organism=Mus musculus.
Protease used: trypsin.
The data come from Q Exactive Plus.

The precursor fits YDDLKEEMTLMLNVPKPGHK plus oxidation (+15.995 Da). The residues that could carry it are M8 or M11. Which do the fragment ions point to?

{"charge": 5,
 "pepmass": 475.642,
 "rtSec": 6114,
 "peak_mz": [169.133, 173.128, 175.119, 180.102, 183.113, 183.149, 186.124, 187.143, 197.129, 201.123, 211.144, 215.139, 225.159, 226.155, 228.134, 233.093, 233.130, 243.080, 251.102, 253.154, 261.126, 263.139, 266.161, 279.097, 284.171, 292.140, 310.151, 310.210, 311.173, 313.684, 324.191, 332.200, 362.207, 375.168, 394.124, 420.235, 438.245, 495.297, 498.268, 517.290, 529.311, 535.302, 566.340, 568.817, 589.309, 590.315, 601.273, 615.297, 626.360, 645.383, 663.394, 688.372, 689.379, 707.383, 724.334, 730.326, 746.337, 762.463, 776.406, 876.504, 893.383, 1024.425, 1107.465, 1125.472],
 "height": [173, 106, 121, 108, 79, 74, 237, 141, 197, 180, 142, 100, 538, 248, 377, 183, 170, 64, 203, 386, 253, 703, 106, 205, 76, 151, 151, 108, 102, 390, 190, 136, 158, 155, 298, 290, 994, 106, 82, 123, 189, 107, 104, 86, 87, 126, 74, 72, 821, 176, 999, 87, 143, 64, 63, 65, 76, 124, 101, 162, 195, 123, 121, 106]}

The peptide is YDDLKEEMTLM[Oxidation]LNVPKPGHK, with the modification on M11. M11, not M8, is consistent with y10^2 at 568.817, b8 at 1024.425 and b9 at 1125.472.

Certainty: 0.99
Peak identities:
y6 663.394
y4 438.245
b3 394.124
y4-18 420.235
b2 279.097
a2 251.102
b7 893.383
y8 876.504
internal M[Oxidation]LN 375.168
internal PGH 292.140
y6^2 332.200
y7 762.463
b8 1024.425
internal PKPGH 517.290
b9-18 1107.465
b9 1125.472
y2-18 266.161
y9^2 495.297
y5 566.340
internal NVP 311.173
y10^2 568.817
b6-18 746.337
y2 284.171